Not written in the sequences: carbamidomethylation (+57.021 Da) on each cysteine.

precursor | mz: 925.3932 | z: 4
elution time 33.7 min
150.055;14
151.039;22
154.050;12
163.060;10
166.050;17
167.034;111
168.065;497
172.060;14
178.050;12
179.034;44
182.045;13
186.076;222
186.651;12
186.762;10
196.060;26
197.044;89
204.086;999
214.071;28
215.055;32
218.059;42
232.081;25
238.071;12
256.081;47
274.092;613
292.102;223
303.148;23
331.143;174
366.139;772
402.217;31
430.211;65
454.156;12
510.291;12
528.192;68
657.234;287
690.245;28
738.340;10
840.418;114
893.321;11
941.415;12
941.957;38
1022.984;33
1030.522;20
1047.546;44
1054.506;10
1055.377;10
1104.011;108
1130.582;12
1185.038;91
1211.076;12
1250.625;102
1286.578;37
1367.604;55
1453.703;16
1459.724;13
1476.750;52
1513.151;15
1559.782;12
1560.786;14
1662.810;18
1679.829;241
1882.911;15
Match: CGLVPVLAENYNK carrying about 2222 Da of N-glycan of unsettled composition - 90%
Peak annotations: 738.34 = y6+; 1047.55 = y9+; 218.06 = b2+; 331.14 = b3+; 430.21 = b4+; 1030.52 = y9-NH3+; 303.15 = a3+; 402.22 = a4+; 168.07 = HexNAc-2H2O; 186.08 = HexNAc-H2O; 204.09 = HexNAc; 274.09 = NeuAc-H2O; 292.10 = NeuAc; 366.14 = HexHexNAc; 528.19 = Hex2HexNAc; 657.23 = HexHexNAcNeuAc; 840.42 = Y1++; 941.96 = Y2++; 1022.98 = Y3++; 1104.01 = Y4++; 1185.04 = Y5++; 1476.75 = Y0+; 1679.83 = Y1+; 1882.91 = Y2+; 510.29 = PVLAE internal

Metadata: Sample conditions: material: plasma. Digestion was done with trypsin. The fragments were produced by HCD.